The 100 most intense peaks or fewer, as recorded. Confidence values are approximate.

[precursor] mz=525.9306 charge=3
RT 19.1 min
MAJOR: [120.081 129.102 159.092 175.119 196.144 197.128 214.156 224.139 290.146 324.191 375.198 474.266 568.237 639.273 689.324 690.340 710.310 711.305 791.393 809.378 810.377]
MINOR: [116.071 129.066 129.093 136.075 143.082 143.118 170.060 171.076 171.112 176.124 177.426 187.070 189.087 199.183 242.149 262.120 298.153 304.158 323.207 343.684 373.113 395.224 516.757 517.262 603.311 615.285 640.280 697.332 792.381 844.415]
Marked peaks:
m/z 175.119: y(1) +R
m/z 304.158: y(2) +E
m/z 375.198: y(3) +A
m/z 474.266: y(4) +V
m/z 603.311: y(5) +E
m/z 690.340: y(6) +S
m/z 791.393: y(7) +T
m/z 615.285: b(5)
m/z 844.415: y(8)-H2O
m/z 298.153: b(2)-NH3
m/z 697.332: b(6)-NH3
m/z 159.092: Imm-W
m/z 176.124: y(1) isotope
Proposed sequence: WKGENVATSEVAER
How sure: 0.99
Mods: none
Molecular formula: C67H106N20O24
Precursor error: +0.7 ppm
Intensity explained: 25%
Bonds covered: 8 of 13
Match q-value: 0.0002
Protein: Very-long-chain acyl-CoA synthetase (CCNA_02384, A0A0H3CAI6)
Position in protein: 466-479
Residues the ladder does not order: W1-N5, V6-A7

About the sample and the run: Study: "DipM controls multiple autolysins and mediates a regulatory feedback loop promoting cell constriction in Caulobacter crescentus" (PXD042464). The sample under study is from Caulobacter vibrioides. Formaldehyde-crosslinked cells grown in M2G with xylose were lysed (French press, Triton X-100), anti-FLAG magnetic bead pull-down, on-bead trypsin digestion, C18 cleanup, LC-MS/MS on Q Exactive Plus. Conditions of this sample: strain: NA1000 derivative; material: cells; extract: anti-FLAG co-immunoprecipitation after formaldehyde crosslinking. The enzyme used for digestion was trypsin. Measured on Q Exactive Plus (HCD).